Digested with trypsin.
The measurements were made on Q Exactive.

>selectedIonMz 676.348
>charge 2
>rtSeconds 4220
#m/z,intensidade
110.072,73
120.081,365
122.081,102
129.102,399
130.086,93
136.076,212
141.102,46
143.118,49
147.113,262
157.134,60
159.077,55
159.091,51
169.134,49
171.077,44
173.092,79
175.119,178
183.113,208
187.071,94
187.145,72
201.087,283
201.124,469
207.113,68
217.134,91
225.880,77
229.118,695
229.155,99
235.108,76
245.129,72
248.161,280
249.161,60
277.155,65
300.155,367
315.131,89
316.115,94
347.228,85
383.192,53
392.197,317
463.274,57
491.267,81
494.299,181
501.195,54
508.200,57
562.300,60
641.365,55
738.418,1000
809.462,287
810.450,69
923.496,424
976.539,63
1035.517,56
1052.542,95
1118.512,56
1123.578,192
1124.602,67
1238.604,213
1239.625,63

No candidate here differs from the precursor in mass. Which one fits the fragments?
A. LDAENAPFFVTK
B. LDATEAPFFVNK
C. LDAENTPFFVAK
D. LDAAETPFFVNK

Which one? A, LDAENAPFFVTK. The b and y ion matches total 13 for A, 7 for B, 9 for C and 7 for D.

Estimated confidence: 0.99
Fragment ions: {"120.081": "Imm-F", "129.102": "y1-H2O", "130.086": "y1-NH3", "147.113": "y1", "159.077": "internal DA-CO", "173.092": "internal AE-CO", "187.071": "internal DA", "201.087": "internal AE", "201.124": "a2", "217.134": "internal PF-CO", "229.118": "b2", "245.129": "internal PF", "248.161": "y2", "300.155": "b3", "315.131": "internal AEN", "316.115": "internal DAE", "347.228": "y3", "392.197": "internal PFF", "491.267": "internal PFFV", "494.299": "y4", "641.365": "y5", "738.418": "y6", "809.462": "y7", "923.496": "y8", "1035.517": "y9-NH3", "1052.542": "y9", "1123.578": "y10", "1238.604": "y11"}